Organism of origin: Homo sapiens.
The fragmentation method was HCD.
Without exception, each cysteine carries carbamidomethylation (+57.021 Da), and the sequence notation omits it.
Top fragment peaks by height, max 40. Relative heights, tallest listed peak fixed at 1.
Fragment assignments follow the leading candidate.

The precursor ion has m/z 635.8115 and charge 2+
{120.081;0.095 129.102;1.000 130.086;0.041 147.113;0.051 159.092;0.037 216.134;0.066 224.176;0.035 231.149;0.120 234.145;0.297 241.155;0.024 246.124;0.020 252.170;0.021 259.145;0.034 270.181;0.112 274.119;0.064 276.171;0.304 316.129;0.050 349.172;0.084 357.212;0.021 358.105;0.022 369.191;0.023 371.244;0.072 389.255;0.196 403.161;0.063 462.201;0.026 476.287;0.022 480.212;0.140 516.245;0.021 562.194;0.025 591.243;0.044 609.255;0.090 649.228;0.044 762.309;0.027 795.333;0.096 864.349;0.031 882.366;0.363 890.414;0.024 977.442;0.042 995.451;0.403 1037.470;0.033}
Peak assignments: 147.11 [y1+], 234.15 [y2+], 349.17 [y3+], 480.21 [y4+], 609.26 [y5+], 795.33 [y6+], 882.37 [y7+], 995.45 [y8+], 276.17 [b2+], 389.26 [b3+], 476.29 [b4+], 1037.47 [b8+], 129.10 [y1-H2O+], 130.09 [y1-NH3+], 216.13 [y2-H2O+], 462.20 [y4-H2O+], 591.24 [y5-H2O+], 864.35 [y7-H2O+], 977.44 [y8-H2O+], 259.15 [b2-NH3+], 371.24 [b3-H2O+], 246.12 [int(SW-CO)], 274.12 [int(SW)], 316.13 [int(WE)], 403.16 [int(SWE)], 516.25 [int(ISWE)], 562.19 [int(WEMD)], 120.08 [imm F], 159.09 [imm W]
Hits:
1. FKISWEMDSK - confident, 99%
Modified residues: none
Theoretical neutral mass: 1269.6064 Da
Precursor error: +1.6 ppm
Explained intensity: 89%
Bond coverage: 8 of 9
Species: Homo sapiens
Residues whose order the peaks leave open: F1-K2